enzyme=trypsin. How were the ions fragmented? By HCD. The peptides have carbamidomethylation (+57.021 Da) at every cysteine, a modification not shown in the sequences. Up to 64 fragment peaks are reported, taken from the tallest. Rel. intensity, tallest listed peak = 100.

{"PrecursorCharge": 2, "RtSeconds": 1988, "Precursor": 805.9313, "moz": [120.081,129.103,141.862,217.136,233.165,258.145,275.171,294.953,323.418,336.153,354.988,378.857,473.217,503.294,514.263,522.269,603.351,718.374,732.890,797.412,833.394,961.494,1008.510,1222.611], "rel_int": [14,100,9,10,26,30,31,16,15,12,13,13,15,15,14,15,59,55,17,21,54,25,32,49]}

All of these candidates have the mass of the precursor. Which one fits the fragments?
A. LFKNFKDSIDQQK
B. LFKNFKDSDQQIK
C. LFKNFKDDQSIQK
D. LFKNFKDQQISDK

C, that is, LFKNFKDDQSIQK.

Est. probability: 99%
Labelled peaks: {"275.171": "y2", "603.351": "y5", "718.374": "y6", "833.394": "y7", "961.494": "y8", "1222.611": "y10", "503.294": "b4", "1008.510": "b8", "732.890": "b12²⁺", "129.103": "y1-H2O", "258.145": "y2-NH3", "233.165": "a2", "797.412": "parent-NH3²⁺", "120.081": "Imm-F"}